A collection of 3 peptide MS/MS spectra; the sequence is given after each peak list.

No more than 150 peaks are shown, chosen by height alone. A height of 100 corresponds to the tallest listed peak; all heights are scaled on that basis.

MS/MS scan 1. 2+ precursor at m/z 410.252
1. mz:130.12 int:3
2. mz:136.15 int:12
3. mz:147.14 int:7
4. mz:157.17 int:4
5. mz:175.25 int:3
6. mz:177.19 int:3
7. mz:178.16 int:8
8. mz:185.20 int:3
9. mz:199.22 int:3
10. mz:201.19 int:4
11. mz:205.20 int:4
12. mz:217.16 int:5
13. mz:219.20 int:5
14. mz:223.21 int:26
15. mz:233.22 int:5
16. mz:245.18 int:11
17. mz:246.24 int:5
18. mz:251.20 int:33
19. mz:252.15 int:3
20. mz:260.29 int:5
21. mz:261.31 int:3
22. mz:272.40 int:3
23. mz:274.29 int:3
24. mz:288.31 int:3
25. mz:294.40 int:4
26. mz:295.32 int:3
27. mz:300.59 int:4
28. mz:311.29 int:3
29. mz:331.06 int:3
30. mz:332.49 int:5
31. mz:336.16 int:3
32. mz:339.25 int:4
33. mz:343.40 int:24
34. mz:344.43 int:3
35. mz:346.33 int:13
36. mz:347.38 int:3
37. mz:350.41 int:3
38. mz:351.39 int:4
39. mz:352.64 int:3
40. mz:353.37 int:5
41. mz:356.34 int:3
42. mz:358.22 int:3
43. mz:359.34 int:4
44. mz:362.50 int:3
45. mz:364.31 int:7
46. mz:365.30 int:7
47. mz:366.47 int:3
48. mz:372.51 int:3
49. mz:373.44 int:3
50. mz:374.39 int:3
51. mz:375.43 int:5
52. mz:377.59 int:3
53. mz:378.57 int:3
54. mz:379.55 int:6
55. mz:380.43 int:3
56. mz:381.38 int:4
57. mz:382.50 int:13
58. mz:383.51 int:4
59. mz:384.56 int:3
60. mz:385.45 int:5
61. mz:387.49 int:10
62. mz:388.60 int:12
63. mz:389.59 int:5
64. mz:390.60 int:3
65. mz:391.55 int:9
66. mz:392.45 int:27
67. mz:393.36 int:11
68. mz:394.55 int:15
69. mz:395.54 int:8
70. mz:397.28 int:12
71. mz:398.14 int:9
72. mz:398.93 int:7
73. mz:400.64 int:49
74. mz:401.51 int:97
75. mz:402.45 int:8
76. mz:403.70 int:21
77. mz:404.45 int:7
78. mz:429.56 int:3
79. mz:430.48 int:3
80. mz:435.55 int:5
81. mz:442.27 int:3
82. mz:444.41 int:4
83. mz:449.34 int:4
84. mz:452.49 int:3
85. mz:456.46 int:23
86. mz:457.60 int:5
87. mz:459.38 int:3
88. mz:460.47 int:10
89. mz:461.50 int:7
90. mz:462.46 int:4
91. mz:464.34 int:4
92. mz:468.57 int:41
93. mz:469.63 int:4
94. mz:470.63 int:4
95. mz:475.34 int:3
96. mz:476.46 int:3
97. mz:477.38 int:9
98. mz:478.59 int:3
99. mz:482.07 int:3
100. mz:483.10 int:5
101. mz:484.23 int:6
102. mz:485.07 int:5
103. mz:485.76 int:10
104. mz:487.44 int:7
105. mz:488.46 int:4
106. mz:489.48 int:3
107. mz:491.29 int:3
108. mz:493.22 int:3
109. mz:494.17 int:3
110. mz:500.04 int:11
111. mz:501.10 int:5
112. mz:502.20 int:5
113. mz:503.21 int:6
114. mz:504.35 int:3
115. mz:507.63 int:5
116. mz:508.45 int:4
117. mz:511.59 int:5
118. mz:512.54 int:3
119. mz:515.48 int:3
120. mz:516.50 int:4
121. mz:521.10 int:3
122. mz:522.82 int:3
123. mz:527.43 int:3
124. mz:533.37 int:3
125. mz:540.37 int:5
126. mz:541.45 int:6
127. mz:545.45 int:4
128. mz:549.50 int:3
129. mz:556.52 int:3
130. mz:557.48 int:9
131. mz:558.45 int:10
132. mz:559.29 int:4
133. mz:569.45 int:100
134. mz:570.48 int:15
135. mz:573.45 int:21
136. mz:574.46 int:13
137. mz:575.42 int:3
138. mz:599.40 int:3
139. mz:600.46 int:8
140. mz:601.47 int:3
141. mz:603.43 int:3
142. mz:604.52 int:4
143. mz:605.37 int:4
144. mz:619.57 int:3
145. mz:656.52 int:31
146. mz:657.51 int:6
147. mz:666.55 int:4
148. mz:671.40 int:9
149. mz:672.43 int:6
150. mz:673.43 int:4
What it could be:
#1 YSLLPVK (99%)
Backbone bonds with an ion: 4 of 6
Identified fragments:
ion	m/z
a2	223.21
b2-H2O	233.22
b2	251.20
y3	343.40
b3-H2O	346.33
b3	364.31
p-H2O 2+	401.51
y4	456.46
y4 isotope	457.60
b4-H2O	459.38
b4	477.38
y5	569.45
y5 isotope	570.48
y6	656.52
y6 isotope	657.51

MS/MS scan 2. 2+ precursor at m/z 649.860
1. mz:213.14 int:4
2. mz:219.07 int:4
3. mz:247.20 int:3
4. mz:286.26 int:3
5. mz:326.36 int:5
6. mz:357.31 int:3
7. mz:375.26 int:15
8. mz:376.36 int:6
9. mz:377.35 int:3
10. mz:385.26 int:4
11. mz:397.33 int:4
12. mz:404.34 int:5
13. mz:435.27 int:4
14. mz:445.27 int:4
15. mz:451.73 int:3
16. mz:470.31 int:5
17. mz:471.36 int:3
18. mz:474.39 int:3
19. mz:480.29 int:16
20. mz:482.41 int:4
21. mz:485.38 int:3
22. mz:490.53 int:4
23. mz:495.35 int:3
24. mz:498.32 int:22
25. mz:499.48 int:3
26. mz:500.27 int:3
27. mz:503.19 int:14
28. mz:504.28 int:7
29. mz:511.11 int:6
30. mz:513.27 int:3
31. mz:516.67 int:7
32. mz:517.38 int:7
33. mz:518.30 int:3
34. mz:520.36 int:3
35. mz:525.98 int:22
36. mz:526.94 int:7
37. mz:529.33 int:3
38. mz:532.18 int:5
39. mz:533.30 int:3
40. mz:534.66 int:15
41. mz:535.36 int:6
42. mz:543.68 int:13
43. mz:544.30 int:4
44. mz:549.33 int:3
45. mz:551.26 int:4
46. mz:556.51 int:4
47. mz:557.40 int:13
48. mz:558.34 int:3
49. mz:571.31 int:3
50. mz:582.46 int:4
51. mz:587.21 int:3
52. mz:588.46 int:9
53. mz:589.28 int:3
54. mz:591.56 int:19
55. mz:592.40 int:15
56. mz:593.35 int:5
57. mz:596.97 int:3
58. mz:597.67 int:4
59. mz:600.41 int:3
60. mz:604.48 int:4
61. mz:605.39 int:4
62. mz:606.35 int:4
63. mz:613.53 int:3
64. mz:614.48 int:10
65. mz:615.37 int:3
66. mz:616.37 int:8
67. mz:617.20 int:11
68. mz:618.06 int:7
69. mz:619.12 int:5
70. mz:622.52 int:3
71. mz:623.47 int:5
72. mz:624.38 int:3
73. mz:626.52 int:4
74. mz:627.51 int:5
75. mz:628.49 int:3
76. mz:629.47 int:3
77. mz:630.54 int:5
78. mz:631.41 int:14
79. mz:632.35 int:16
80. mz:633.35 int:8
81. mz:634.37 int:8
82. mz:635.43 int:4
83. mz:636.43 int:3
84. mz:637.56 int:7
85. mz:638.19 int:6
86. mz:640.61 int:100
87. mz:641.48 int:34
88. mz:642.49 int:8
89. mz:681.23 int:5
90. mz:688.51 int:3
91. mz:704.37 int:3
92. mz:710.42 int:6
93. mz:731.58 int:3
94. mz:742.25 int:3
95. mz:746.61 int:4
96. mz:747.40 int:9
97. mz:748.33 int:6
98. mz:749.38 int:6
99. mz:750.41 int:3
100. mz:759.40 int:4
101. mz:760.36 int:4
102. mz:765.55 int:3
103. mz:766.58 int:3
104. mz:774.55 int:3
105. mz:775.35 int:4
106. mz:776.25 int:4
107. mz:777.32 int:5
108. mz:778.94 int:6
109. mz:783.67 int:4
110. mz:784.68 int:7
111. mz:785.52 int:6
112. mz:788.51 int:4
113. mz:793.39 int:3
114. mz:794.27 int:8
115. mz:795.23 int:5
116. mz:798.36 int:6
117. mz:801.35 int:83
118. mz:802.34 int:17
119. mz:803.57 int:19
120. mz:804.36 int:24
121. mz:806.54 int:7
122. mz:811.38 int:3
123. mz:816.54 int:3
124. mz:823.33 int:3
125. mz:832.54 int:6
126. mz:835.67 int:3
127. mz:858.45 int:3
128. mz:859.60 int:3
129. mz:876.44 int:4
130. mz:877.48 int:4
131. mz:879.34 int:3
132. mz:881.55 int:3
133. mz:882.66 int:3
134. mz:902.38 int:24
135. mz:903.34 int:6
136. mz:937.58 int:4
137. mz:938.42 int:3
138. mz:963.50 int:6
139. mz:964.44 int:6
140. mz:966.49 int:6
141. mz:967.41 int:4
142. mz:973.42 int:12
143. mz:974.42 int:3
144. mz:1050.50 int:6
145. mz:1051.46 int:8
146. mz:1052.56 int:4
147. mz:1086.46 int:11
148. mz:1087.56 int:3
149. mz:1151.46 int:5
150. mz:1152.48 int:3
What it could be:
#1 LVLATPPNMTNK (99%)
Backbone bonds with an ion: 5 of 11
Identified fragments:
ion	m/z
b2	213.14
b4	397.33
a5	470.31
b5-H2O	480.29
b5	498.32
b5 isotope	499.48
y10 2+	543.68
p-H2O 2+	640.61
y6	704.37
y7	801.35
y7 isotope	802.34
y8	902.38
y8 isotope	903.34
y9	973.42
y9 isotope	974.42
y10	1086.46
y10 isotope	1087.56

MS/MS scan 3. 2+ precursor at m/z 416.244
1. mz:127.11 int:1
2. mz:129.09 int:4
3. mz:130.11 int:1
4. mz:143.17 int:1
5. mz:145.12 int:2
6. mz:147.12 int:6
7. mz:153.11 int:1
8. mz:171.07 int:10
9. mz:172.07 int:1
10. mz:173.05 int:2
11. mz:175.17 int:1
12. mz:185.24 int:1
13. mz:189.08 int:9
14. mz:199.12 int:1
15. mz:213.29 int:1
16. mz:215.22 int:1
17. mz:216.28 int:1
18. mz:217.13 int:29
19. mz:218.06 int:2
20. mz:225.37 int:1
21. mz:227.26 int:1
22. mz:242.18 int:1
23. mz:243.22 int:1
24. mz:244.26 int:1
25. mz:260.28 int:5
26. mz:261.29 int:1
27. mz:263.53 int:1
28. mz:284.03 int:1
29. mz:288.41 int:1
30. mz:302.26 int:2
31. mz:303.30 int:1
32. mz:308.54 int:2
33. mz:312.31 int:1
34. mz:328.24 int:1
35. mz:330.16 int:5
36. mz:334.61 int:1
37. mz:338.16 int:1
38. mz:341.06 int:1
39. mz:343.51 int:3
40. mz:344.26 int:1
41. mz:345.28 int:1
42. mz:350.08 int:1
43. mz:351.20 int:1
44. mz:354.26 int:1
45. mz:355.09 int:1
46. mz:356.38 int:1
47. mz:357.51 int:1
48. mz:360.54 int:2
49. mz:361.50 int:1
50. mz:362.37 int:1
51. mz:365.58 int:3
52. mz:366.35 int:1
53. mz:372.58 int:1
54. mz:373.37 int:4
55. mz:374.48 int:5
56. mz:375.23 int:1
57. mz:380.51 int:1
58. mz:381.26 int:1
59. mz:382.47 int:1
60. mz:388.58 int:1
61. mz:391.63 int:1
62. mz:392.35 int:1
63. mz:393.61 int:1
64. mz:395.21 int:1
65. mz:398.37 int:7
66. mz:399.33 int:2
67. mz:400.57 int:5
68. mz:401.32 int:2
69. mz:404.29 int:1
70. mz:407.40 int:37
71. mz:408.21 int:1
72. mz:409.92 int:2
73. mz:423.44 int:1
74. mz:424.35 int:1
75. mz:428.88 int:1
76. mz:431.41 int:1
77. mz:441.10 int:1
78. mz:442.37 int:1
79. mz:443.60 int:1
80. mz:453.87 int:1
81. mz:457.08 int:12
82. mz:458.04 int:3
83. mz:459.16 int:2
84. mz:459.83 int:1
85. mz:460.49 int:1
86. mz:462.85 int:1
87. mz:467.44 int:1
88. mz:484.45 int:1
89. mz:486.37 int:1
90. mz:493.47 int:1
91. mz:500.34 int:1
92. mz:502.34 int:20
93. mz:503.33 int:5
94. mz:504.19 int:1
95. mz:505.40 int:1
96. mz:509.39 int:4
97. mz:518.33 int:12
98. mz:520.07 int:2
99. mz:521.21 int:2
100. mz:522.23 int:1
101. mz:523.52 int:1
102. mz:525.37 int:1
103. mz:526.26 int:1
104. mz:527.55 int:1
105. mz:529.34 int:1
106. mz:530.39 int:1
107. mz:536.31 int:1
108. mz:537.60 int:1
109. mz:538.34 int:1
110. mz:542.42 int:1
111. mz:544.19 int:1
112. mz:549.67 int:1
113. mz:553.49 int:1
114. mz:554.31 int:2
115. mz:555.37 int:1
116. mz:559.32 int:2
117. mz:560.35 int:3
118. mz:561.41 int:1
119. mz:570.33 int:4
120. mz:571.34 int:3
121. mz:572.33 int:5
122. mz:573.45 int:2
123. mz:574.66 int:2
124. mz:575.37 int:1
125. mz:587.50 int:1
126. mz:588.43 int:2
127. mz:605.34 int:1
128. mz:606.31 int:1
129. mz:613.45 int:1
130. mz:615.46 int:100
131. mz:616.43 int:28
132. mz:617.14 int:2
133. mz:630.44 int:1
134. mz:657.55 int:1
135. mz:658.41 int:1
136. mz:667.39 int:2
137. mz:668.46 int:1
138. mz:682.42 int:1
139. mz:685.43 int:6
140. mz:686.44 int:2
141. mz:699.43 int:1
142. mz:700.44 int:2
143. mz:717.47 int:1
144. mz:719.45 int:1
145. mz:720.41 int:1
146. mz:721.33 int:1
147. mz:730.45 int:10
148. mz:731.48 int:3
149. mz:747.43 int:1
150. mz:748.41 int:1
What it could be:
#1 TDIELIK (95%)
Backbone bonds with an ion: 6 of 6
Identified fragments:
ion	m/z
y1-H2O	129.09
y1	147.12
a2	189.08
b2	217.13
y2	260.28
b3	330.16
y3	373.37
p-H2O 2+	407.40
y4	502.34
y4 isotope	503.33
b5-H2O	554.31
b5-H2O isotope	555.37
b5	572.33
b5 isotope	573.45
y5	615.46
y5 isotope	616.43
b6-H2O	667.39
b6-H2O isotope	668.46
b6	685.43
b6 isotope	686.44
y6	730.45
y6 isotope	731.48

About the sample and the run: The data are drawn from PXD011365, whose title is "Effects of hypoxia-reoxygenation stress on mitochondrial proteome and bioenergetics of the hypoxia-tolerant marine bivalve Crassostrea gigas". The biological material was derived from Magallana gigas. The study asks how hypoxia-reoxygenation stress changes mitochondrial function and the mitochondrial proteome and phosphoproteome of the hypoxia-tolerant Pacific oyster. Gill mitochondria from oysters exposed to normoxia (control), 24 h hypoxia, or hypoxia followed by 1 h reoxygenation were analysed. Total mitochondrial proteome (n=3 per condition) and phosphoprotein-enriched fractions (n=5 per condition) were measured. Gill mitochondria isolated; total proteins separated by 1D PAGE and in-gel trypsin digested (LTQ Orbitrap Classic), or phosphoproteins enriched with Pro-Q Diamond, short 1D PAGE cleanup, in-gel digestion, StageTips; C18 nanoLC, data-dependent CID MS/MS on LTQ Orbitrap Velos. Conditions of this sample: material: gill mitochondria; extract: phosphoprotein-enriched mitochondrial proteins. Protease: trypsin. MS2 resolution: low (0.5 m/z tolerance).